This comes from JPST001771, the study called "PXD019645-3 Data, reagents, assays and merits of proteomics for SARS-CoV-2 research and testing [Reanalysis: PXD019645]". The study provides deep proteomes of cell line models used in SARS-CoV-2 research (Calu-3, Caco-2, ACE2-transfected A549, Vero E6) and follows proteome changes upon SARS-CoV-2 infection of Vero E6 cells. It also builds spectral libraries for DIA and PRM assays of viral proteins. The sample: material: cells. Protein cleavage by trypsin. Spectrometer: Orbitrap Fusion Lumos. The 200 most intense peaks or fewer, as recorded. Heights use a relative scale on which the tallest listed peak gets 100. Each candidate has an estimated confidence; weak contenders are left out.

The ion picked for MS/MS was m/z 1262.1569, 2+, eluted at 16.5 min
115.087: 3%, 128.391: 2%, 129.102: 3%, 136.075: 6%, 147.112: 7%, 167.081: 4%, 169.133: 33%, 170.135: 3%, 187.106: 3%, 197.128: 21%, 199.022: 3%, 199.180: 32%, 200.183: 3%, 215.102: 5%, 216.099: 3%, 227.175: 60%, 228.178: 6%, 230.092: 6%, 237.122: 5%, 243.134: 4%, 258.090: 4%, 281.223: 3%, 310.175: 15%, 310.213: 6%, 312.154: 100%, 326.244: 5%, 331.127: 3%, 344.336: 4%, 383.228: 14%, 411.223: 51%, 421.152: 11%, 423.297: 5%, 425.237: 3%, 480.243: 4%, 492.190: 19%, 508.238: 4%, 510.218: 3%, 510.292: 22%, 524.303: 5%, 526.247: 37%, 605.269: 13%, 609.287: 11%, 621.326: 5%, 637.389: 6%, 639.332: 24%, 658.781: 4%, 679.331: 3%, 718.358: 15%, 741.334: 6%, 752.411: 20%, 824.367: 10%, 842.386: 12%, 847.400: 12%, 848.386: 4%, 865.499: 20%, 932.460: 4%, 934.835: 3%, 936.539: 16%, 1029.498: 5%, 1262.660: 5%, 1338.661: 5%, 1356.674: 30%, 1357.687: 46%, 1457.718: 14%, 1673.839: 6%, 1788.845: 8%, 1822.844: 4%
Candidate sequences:
- LLVPVDVDTNTPC[Carbamidomethyl]YALLEVTYK (confident)
Modified residues: carbamidomethylation on C13
Formula: C115H183N25O36S
Calculated monoisotopic mass: 2522.2978 Da
Mass error: +0.6 ppm
Intensity explained: 81%
Cleavages seen: 14 of 21
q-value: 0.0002
Precursor neutral mass: 2522.299 Da
Fragment annotation:
129.102 y1-H2O
136.075 imm Y
147.112 y1
169.133 int. VP-CO
170.135 int. VP-CO M+1
187.106 int. VD-CO
197.128 int. VP
199.180 a2
200.183 a2 M+1
215.102 int. VD
216.099 int. TN
227.175 b2
228.178 b2 M+1
243.134 int. LE
258.090 int. PC[Carbamidomethyl]
310.175 y2
310.213 int. LVP
312.154 int. PVD
326.244 b3
411.223 y3
421.152 int. PC[Carbamidomethyl]Y
423.297 b4
492.190 int. PC[Carbamidomethyl]YA
510.292 y4
526.247 int. PVDVD
605.269 int. PC[Carbamidomethyl]YAL
621.326 y5-H2O
637.389 b6
639.332 y5
718.358 int. PC[Carbamidomethyl]YALL
752.411 y6
865.499 y7
936.539 y8
1338.661 y11-H2O
1356.674 y11
1357.687 y11 M+1
1457.718 y12